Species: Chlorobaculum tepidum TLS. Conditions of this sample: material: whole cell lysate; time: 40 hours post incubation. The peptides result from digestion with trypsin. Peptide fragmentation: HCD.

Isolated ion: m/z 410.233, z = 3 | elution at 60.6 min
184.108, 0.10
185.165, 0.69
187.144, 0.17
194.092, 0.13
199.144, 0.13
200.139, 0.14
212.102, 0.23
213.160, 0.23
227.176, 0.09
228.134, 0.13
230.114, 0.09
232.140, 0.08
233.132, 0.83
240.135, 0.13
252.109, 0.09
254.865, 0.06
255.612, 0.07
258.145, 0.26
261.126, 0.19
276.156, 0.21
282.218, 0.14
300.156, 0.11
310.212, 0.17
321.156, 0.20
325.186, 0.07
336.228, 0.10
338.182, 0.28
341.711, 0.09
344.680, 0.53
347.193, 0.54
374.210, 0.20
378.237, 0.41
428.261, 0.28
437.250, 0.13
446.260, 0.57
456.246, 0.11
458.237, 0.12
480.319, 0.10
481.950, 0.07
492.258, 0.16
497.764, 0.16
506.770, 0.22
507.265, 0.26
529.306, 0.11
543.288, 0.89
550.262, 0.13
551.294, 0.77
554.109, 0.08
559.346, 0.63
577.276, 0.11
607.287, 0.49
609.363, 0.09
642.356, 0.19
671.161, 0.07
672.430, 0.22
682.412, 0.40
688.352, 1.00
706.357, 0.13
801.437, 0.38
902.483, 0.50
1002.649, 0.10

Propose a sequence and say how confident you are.
VVQTIHNVYR
Confidence: 0.99
Close rivals: none

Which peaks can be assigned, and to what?
338.182 y2 | 437.250 y3 | 551.294 y4 | 688.352 y5 | 344.680 y5^2+ | 801.437 y6 | 902.483 y7 | 199.144 b2 | 446.260 b8^2+ | 321.156 y2-NH3 | 506.770 y8-H2O^2+ | 507.265 y8-NH3^2+
Looks chimeric with: M(+15.99)LIVAEK, charge 2, m/z 410.24; its peaks: 261.126 b2 | 276.156 y2 | 347.193 y3 | 374.210 b3 | 559.346 y5 | 672.430 y6